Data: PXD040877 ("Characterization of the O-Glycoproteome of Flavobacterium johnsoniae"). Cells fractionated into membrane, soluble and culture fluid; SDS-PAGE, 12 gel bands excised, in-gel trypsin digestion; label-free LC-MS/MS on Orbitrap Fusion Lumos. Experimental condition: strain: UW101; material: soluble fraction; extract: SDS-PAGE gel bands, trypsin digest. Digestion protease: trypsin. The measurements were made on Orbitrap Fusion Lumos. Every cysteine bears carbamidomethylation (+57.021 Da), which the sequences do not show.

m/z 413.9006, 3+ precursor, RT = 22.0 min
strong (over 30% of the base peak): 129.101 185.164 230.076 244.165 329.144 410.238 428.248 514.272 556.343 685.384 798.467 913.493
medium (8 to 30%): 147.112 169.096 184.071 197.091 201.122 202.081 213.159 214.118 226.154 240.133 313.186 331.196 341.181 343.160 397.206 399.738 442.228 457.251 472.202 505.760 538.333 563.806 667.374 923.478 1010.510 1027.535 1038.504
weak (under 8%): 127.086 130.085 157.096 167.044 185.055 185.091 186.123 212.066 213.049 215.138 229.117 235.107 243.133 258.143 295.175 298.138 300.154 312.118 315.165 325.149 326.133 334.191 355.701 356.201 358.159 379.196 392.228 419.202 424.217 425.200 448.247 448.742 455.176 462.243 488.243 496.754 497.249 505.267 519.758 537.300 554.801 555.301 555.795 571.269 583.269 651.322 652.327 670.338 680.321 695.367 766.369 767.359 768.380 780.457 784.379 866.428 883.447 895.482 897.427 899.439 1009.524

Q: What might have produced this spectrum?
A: IVNDLEKPSPK [99%]

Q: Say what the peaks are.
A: 129.101: y_1-18; 130.085: y_1-17; 147.112: y_1; 157.096: y_3-18^2; 185.091: int(PS); 185.164: a_2; 186.123: int(VN-28); 201.122: int(DL-28); 202.081: int(ND-28); 213.159: b_2; 214.118: int(VN); 215.138: int(LE-28); 226.154: y_2-18; 229.117: int(DL); 230.076: int(ND); 240.133: int(EK-18); 243.133: int(LE); 244.165: y_2; 258.143: int(EK); 313.186: y_3-18; 329.144: int(VND); 331.196: y_3; 334.191: y_6-18^2; 343.160: int(NDL); 358.159: int(DLE); 399.738: y_7^2; 410.238: y_4-18; 424.217: b_4-18; 425.200: b_4-17; 428.248: y_4; 442.228: b_4; 448.247: y_8-18^2; 448.742: y_8-17^2; 457.251: y_8^2; 472.202: int(NDLE); 505.267: y_9-18^2; 505.760: y_9-17^2; 514.272: y_9^2; 537.300: b_5-18; 538.333: y_5-18; 554.801: y_10-18^2; 556.343: y_5; 563.806: y_10^2; 667.374: y_6-18; 685.384: y_6; 780.457: y_7-18; 798.467: y_7; 895.482: y_8-18; 913.493: y_8; 1009.524: y_9-18; 1010.510: y_9-17; 1027.535: y_9

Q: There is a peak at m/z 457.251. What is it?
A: m/z 457.251 is y_8^2: the last 8 residues (DLEKPSPK), charge 2+.